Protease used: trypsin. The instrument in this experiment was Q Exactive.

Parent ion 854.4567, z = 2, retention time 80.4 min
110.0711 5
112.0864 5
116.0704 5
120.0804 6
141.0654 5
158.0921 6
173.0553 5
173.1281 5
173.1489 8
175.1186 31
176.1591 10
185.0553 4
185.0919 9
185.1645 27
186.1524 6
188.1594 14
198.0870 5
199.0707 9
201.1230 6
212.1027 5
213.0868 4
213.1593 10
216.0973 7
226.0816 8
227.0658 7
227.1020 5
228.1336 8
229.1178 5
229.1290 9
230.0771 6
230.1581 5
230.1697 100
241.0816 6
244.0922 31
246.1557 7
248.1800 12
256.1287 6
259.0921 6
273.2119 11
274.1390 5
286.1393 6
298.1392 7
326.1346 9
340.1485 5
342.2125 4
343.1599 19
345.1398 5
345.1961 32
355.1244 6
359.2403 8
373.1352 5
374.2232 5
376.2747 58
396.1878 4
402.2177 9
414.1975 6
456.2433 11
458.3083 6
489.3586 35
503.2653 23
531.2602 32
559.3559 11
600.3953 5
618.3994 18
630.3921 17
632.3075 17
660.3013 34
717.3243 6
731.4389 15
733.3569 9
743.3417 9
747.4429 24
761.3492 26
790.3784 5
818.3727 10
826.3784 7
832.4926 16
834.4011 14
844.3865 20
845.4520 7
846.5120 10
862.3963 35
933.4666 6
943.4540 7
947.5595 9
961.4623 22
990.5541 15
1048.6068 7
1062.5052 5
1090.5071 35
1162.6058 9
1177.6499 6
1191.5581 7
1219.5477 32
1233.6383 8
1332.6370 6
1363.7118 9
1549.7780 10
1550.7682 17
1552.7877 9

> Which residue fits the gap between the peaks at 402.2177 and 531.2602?
Spacing 129.0425 -> glutamate (E), residue mass 129.0426.

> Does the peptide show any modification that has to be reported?
Yes, this peptide carries a TMT 6/10/11-plex tag on the N-terminus and a TMT 6/10/11-plex tag on K11.

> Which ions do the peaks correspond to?
173.1281 TV-CO internal, 201.1230 TV internal, 229.1178 VE internal, 230.1697 whole tag, 241.0816 EE-H2O internal, 259.0921 EE internal, 345.1961 b1, 374.2232 a2, 376.2747 y1, 402.2177 b2, 489.3586 y2, 503.2653 a3, 531.2602 b3, 600.3953 y3-H2O, 618.3994 y3, 632.3075 a4, 660.3013 b4, 733.3569 a5, 743.3417 b5-H2O, 747.4429 y4, 761.3492 b5, 834.4011 a6, 844.3865 b6-H2O, 845.4520 precursor-H2O++, 846.5120 y5, 862.3963 b6, 933.4666 a7, 943.4540 b7-H2O, 947.5595 y6, 961.4623 b7, 1048.6068 y7, 1062.5052 a8, 1090.5071 b8, 1177.6499 y8, 1191.5581 a9, 1219.5477 b9, 1332.6370 b10, 1363.7118 y10

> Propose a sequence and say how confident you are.
(tmt)-DGEETTVEEIK(tmt)
Match probability: 99%